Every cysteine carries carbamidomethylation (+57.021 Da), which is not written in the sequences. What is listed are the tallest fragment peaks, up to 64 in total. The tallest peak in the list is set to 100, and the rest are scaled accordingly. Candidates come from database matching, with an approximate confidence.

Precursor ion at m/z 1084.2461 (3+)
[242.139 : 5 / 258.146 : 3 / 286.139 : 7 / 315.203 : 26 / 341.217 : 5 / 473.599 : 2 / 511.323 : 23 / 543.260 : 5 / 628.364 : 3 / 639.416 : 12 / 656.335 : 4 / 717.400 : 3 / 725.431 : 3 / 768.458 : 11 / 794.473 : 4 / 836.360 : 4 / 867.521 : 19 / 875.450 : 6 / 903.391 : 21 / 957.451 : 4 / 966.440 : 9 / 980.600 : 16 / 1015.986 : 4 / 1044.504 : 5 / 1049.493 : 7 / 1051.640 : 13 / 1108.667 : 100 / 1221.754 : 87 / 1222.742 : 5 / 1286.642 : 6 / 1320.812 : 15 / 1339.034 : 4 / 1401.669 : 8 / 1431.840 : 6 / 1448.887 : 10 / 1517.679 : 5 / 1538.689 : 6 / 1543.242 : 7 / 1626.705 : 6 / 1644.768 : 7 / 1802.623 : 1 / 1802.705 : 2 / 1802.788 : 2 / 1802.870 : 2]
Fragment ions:
internal EK: 258.146
y3: 315.203
internal QVL: 341.217
y5: 511.323
b6-NH3: 543.260
y6: 639.416
b7-NH3: 656.335
y7: 768.458
y8: 867.521
b18-NH3^2: 957.451
y9: 980.600
y10: 1051.640
y11: 1108.667
y12: 1221.754
b12: 1286.642
y13: 1320.812
b13: 1401.669
y14-NH3: 1431.840
y14: 1448.887
b15: 1644.768
b17: 1802.870
Interpretation: AIGGNFLFSHLEDDQSAQVLGALVEKPVPAK
Estimated confidence: 0.90
Other contenders: n/a
Elemental formula: C147H232N38O45 | Calculated monoisotopic mass: 3249.7034 Da | Error: +4.0 ppm | Bond coverage: 14 of 30 | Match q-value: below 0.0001 | Order not shown by the fragments: A1-E12, D14-Q15, S16-A17, P27-V28, P29-K31

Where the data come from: The sample originates from Sordaria macrospora. Experimental condition: strain: R19027 (wild type); genotype: wild type; genome: PRJNA391581; material: mycelium; time: 7 days; medium: BMM liquid medium; method: trypsin digestion, pH 8. Peptides were produced with trypsin as the protease.